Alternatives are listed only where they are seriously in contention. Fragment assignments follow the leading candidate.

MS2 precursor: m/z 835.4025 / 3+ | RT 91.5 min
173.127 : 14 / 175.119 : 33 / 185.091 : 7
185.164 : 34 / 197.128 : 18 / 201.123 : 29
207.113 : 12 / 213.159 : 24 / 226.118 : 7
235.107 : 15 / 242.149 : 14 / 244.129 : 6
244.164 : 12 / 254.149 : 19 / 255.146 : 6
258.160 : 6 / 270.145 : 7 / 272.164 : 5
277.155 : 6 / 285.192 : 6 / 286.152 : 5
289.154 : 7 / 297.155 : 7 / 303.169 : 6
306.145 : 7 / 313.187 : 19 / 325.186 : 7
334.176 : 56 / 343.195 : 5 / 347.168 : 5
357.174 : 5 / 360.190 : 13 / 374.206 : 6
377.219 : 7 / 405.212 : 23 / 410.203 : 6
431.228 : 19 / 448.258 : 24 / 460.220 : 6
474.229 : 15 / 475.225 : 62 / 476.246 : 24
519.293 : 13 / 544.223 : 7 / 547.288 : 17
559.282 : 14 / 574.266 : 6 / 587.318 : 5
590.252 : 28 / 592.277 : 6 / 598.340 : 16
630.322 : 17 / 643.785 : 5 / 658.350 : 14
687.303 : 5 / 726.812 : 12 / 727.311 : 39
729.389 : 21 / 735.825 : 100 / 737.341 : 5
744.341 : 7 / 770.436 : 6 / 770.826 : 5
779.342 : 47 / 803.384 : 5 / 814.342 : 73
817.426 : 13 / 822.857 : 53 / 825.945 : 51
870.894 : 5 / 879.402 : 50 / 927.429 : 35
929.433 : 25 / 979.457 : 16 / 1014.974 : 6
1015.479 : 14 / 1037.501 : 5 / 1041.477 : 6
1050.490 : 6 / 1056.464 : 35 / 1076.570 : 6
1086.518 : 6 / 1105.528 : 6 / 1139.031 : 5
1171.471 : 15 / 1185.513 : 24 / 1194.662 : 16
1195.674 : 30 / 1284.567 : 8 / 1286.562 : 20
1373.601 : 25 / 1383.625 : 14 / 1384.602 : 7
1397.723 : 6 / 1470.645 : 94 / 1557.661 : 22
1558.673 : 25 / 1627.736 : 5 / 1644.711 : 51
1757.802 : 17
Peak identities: y13(2+) at 735.825, y13 at 1470.645, y7 at 814.342, y4 at 475.225, b3 at 334.176, y15(2+) at 822.857, y15 at 1644.711, y16(2+) at 879.402, y14(2+) at 779.342, y6 at 727.311, y9 at 1056.464, y8 at 927.429, internal VI-CO at 185.164, y1 at 175.119, internal TV at 201.123, y5 at 590.252, y14 13C at 1558.673, y12 at 1373.601, a5 at 448.258, b5 at 476.246, y10 at 1185.513, internal VI at 213.159, b4 at 405.212, y14 at 1557.661, b8-H2O at 729.389, y11 at 1286.562, y16 at 1757.802, b6 at 547.288, b7-H2O at 630.322, y18(2+) at 979.457, internal YA at 235.107, b20(2+) at 1015.479, internal TV-CO at 173.127, a6 at 519.293, internal YA-CO at 207.113, y13-H2O(2+) at 726.812, a4 at 377.219, internal AAT-H2O at 226.118, internal PSTEE at 544.223, internal SP at 185.091, internal YAA at 306.145, y20(2+) at 1050.490, internal LY at 277.155, y19(2+) at 1014.974, y20-H2O(2+) at 1041.477, internal AAT at 244.129, y16-NH3(2+) at 870.894, y12(2+) at 687.303, y11(2+) at 643.785, y3 at 347.168, y14-NH3(2+) at 770.826, internal AATV at 343.195
Possible sequences:
  GLYAAATVISSPSTEELSHDQGDR (0.99)
Mods: none; Monoisotopic mass: 2503.1827 Da; Error: +1.2 ppm; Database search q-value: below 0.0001; Measured neutral mass: 2503.186 Da; Stretches of unproven order: G1-Y3, T7-V8, G22-D23

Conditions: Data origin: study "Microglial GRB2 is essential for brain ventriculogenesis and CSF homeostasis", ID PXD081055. Organism: Mus musculus. The study asks how loss of the adaptor protein GRB2 in microglia affects brain development and cerebrospinal fluid homeostasis. Whole brains from control (Grb2 fl/fl) mice and hydrocephalic mice with microglia-specific Grb2 deletion (Cx3cr1-Cre Grb2 fl/fl) were compared by label-free proteomics. Digestion enzyme: trypsin. Fragment spectra were generated by HCD and measured on Q Exactive Plus.